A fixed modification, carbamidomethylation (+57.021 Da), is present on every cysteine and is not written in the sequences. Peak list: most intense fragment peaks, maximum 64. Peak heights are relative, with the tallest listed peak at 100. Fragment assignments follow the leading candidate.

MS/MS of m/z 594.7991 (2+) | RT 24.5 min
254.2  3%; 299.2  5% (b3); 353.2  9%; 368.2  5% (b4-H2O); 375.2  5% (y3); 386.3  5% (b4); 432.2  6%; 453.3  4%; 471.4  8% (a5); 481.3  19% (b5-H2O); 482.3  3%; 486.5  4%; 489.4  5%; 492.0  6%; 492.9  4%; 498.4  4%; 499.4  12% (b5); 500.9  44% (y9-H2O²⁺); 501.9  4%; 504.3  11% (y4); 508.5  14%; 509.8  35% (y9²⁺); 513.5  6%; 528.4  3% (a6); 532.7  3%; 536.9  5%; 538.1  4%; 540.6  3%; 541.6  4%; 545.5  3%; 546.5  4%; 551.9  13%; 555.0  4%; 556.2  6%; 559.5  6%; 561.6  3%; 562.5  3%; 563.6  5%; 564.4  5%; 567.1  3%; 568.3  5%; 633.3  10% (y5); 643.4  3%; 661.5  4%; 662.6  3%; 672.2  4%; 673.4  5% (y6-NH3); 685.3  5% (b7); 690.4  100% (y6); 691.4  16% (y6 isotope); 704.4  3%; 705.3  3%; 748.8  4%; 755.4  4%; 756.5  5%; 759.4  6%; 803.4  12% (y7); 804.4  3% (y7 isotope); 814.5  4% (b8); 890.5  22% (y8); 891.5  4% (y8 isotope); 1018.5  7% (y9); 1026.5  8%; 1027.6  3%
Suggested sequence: AVQSLGEENNK
Probability: 99%
Modifications: none
Elemental formula: C48H81N15O20
Calculated mass: 1187.5782 Da
Share of listed intensity explained: 62%
Backbone bonds with an ion: 7 of 10
Protein match: DUF1410 domain-containing protein (mhp447, Q600K8)
Order not shown by the fragments: A1-V2, N9-K11

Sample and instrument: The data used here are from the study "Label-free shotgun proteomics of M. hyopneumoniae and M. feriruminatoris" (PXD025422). The study's record names Mesomycoplasma hyopneumoniae 232 and Mycoplasma feriruminatoris. Sample conditions: strain: 232; material: cells; medium: Hayflick medium without glucose with 0.5% sodium pyruvate; time: 48 h growth. The protein sample was treated with trypsin for digestion. Measured on LTQ Orbitrap Velos (CID). Fragment tolerance: 0.5 m/z.